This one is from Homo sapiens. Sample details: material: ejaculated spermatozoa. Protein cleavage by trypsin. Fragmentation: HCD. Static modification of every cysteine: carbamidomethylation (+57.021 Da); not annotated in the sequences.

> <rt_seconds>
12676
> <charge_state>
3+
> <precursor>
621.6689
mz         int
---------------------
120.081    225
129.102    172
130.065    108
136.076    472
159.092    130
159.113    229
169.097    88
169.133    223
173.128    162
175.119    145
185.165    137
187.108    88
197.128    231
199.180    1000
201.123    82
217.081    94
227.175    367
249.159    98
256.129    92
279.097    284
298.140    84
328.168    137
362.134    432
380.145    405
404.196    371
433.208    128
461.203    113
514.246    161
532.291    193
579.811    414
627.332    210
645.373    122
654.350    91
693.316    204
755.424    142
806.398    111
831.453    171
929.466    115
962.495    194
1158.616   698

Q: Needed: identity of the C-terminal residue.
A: Lysine, i.e. K.

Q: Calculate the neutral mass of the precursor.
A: 1861.985 Da, the result of (m/z minus 1.00728) times 3.

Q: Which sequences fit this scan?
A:
1. ILYDTVPVMWLKPCK (prob. 99%)

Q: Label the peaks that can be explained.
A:
a2	199.18
y9	1158.62
Y immonium	136.08
int YDT-H2O	362.13
y9++	579.81
int YDT	380.15
y3	404.20
b2	227.18
int YD	279.10
int VP	197.13
int VP-CO	169.13
int PVMWL	627.33
y7	962.50
y4	532.29
y1-H2O	129.10
y6	831.45
int TV-CO	173.13
int PVMW	514.25
int PVMWLK	755.42
int PVM	328.17
W immonium	159.09
y5	645.37
int DT	217.08
int TV	201.12

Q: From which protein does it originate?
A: Dynein axonemal heavy chain 7 (DNAH7, Q8WXX0), residues 3949 to 3963.

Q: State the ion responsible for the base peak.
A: The ion a2 accounts for m/z 199.180: the first 2 residues (IL), charge 1+, minus CO.

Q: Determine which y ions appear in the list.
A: y3, y4, y5, y6, y7 and y9.

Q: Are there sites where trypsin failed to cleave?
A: Missed cleavages: none.